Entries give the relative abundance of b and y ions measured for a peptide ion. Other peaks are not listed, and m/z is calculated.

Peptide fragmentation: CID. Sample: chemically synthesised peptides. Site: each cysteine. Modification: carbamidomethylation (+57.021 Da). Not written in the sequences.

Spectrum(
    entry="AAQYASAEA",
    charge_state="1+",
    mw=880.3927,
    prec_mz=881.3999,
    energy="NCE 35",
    productMz=np.array([434.20, 448.20, 505.24, 592.27, 611.27, 663.31, 739.33, 792.35]),
    y=np.array([0.020, 0.010, 0.110, 0.080, 0.040, 0.280, 0.030, 1.000]),
    assignment=["b4+", "y5+", "b5+", "b6+", "y6+", "b7+", "y7+", "b8+"]
)

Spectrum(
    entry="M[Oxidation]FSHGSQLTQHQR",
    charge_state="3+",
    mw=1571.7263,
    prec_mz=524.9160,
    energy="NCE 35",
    productMz=np.array([175.12, 220.62, 284.65, 288.62, 295.11, 303.18, 335.17, 382.14, 391.72, 396.16, 440.24, 452.70, 455.75, 499.26, 503.23, 519.20, 527.77, 567.26, 568.30, 576.22, 596.30, 635.79, 639.82, 663.26, 669.34, 699.81, 713.35, 782.43, 791.31, 904.40, 1005.45, 1133.50]),
    y=np.array([0.050, 0.040, 0.010, 0.010, 0.050, 0.080, 0.030, 0.080, 0.040, 0.070, 0.210, 0.060, 0.030, 0.060, 1.000, 0.390, 0.010, 0.020, 0.170, 0.020, 0.260, 0.100, 0.350, 0.020, 0.190, 0.080, 0.100, 0.050, 0.090, 0.050, 0.010, 0.020]),
    assignment=["y1+", "y3++", "y4++", "b5++", "b2+", "y2+", "y5++", "b3+", "y6++", "b7++", "y3+", "b8++", "y7++", "y8++", "b9++", "b4+", "y9++", "b10++", "y4+", "b5+", "y10++", "b11++", "y11++", "b6+", "y5+", "b12++", "y12++", "y6+", "b7+", "b8+", "b9+", "b10+"]
)

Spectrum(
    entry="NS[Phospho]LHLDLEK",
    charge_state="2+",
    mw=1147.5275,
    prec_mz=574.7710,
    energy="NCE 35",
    productMz=np.array([276.16, 282.05, 377.71, 389.24, 434.25, 504.27, 517.75, 532.19, 617.35, 645.28, 754.41, 760.30, 867.49, 873.39, 1002.43]),
    y=np.array([0.030, 0.020, 0.100, 0.240, 0.100, 0.110, 1.000, 0.060, 0.140, 0.050, 0.240, 0.100, 0.040, 0.020, 0.050]),
    assignment=["y2+", "b2+", "y6++", "y3+", "y7++", "y4+", "y8++", "b4+", "y5+", "b5+", "y6+", "b6+", "y7+", "b7+", "b8+"]
)

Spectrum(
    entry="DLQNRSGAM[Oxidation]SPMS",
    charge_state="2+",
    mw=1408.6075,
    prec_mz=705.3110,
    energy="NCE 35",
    productMz=np.array([229.12, 334.14, 357.18, 386.19, 421.18, 421.71, 527.23, 568.21, 587.27, 591.26, 627.32, 639.25, 647.80, 652.79, 696.27, 714.35, 771.37, 783.30, 842.41, 939.40, 989.45, 1053.45, 1076.48, 1304.57]),
    y=np.array([0.010, 0.180, 0.050, 0.020, 0.210, 0.050, 0.030, 0.080, 0.250, 0.270, 0.110, 0.140, 0.030, 0.630, 1.000, 0.030, 0.100, 0.070, 0.060, 0.030, 0.200, 0.090, 0.370, 0.030]),
    assignment=["b2+", "y3+", "b3+", "b7++", "y4+", "b8++", "y10++", "y5+", "b11++", "y11++", "b5+", "y6+", "y12++", "b12++", "y7+", "b6+", "b7+", "y8+", "b8+", "y9+", "b9+", "y10+", "b10+", "b12+"]
)

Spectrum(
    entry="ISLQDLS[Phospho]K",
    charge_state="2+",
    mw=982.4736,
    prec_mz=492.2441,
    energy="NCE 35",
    productMz=np.array([147.11, 201.12, 271.61, 314.21, 392.19, 427.20, 435.70, 442.27, 542.22, 557.29, 670.28, 783.36, 837.38, 870.40]),
    y=np.array([0.040, 0.660, 0.010, 0.220, 0.170, 0.260, 0.140, 0.650, 0.370, 0.280, 0.280, 1.000, 0.060, 0.470]),
    assignment=["y1+", "b2+", "y4++", "b3+", "y6++", "y3+", "y7++", "b4+", "y4+", "b5+", "y5+", "y6+", "b7+", "y7+"]
)

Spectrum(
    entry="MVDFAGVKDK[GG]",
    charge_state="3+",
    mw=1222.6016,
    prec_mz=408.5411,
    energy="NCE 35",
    productMz=np.array([231.12, 252.64, 261.16, 302.18, 330.69, 346.14, 366.21, 376.18, 439.74, 482.23, 493.21, 497.25, 504.28, 546.79, 564.25, 603.35, 621.27, 660.37, 720.34, 731.40, 878.47]),
    y=np.array([0.120, 0.070, 0.020, 0.070, 0.120, 0.060, 0.030, 0.020, 0.080, 0.070, 0.090, 0.640, 1.000, 0.450, 0.050, 0.070, 0.280, 0.130, 0.050, 0.070, 0.010]),
    assignment=["b2+", "y3++", "y1+", "y4++", "y5++", "b3+", "y6++", "y2+", "y7++", "b9++", "b4+", "y8++", "y3+", "y9++", "b5+", "y4+", "b6+", "y5+", "b7+", "y6+", "y7+"]
)

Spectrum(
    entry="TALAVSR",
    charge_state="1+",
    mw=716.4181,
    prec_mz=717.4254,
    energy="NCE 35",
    productMz=np.array([262.15, 286.18, 357.21, 361.22, 432.26, 456.28, 543.31, 545.34, 616.38]),
    y=np.array([0.130, 0.600, 1.000, 0.150, 0.210, 0.830, 0.250, 0.160, 0.220]),
    assignment=["y2+", "b3+", "b4+", "y3+", "y4+", "b5+", "b6+", "y5+", "y6+"]
)

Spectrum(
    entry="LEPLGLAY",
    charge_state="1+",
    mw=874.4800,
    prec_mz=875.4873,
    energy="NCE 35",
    productMz=np.array([423.22, 453.27, 510.29, 536.31, 623.38, 633.36, 694.41]),
    y=np.array([0.010, 0.030, 0.040, 0.010, 0.390, 1.000, 0.740]),
    assignment=["y4+", "b4+", "b5+", "y5+", "b6+", "y6+", "b7+"]
)

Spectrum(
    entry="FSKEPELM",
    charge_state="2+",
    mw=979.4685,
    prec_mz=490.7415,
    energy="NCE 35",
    productMz=np.array([150.06, 246.63, 263.14, 295.15, 359.67, 416.22, 417.21, 589.30, 718.34, 831.42, 833.41]),
    y=np.array([0.034, 0.052, 0.207, 0.034, 0.121, 0.121, 1.000, 0.052, 0.052, 0.086, 0.121]),
    assignment=["y1+", "b4++", "y2+", "b5++", "b6++", "b7++", "y7++", "b5+", "b6+", "b7+", "y7+"]
)

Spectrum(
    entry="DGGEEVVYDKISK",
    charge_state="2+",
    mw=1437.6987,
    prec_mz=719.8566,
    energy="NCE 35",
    productMz=np.array([230.08, 234.14, 347.23, 359.12, 377.21, 426.74, 475.32, 476.28, 488.16, 540.80, 587.23, 590.35, 605.32, 633.83, 646.80, 662.34, 686.30, 753.41, 849.36, 852.48, 951.55, 964.39, 1080.59, 1092.48, 1205.57, 1209.64, 1292.60]),
    y=np.array([0.030, 0.070, 0.080, 0.080, 0.010, 0.020, 0.250, 0.070, 0.150, 0.090, 0.230, 0.200, 0.080, 0.180, 0.010, 0.810, 0.150, 0.720, 0.060, 1.000, 0.480, 0.080, 0.260, 0.040, 0.180, 0.010, 0.070]),
    assignment=["b3+", "y2+", "y3+", "b4+", "y6++", "y7++", "y4+", "y8++", "b5+", "y9++", "b6+", "y5+", "y10++", "y11++", "b12++", "y12++", "b7+", "y6+", "b8+", "y7+", "y8+", "b9+", "y9+", "b10+", "b11+", "y10+", "b12+"]
)

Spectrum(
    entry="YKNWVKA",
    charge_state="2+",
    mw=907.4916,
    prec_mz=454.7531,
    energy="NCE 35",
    productMz=np.array([218.15, 252.15, 292.17, 317.22, 346.18, 373.22, 406.21, 410.23, 503.30, 592.29, 617.34, 691.36, 745.44, 819.45]),
    y=np.array([0.250, 0.010, 0.370, 0.090, 0.020, 0.130, 0.120, 1.000, 0.140, 0.070, 0.950, 0.610, 0.100, 0.080]),
    assignment=["y2+", "y4++", "b2+", "y3+", "b5++", "y6++", "b3+", "b6++", "y4+", "b4+", "y5+", "b5+", "y6+", "b6+"]
)

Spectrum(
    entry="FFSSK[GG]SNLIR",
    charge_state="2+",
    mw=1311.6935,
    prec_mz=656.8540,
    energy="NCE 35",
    productMz=np.array([288.20, 295.14, 356.18, 382.18, 399.69, 401.29, 422.75, 466.27, 469.21, 509.79, 515.33, 569.80, 583.32, 602.36, 711.35, 798.38, 844.50, 912.42, 931.53, 1018.56, 1025.51, 1138.59, 1165.63]),
    y=np.array([0.200, 0.180, 0.030, 0.120, 0.040, 0.140, 0.160, 0.100, 0.040, 1.000, 0.170, 0.020, 0.250, 0.610, 0.180, 0.070, 0.220, 0.070, 0.300, 0.620, 0.120, 0.190, 0.010]),
    assignment=["y2+", "b2+", "b5++", "b3+", "b6++", "y3+", "y6++", "y7++", "b4+", "y8++", "y4+", "b9++", "y9++", "y5+", "b5+", "b6+", "y6+", "b7+", "y7+", "y8+", "b8+", "b9+", "y9+"]
)

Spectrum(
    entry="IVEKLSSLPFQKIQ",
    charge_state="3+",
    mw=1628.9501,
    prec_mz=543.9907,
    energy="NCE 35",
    productMz=np.array([213.16, 342.20, 380.72, 388.26, 435.77, 437.26, 470.30, 480.78, 484.29, 516.31, 524.30, 557.83, 621.86, 644.88, 663.38, 670.41, 685.91, 709.41, 742.45, 757.45, 758.94, 760.44, 870.53]),
    y=np.array([0.030, 0.010, 1.000, 0.030, 0.130, 0.030, 0.040, 0.030, 0.050, 0.530, 0.010, 0.030, 0.030, 0.030, 0.080, 0.020, 0.020, 0.260, 0.150, 0.050, 0.050, 0.240, 0.440]),
    assignment=["b2+", "b3+", "y6++", "y3+", "b8++", "y7++", "b4+", "y8++", "b9++", "y4+", "y9++", "b10++", "b11++", "y11++", "y5+", "b6+", "b12++", "y12++", "b13++", "b7+", "y13++", "y6+", "b8+"]
)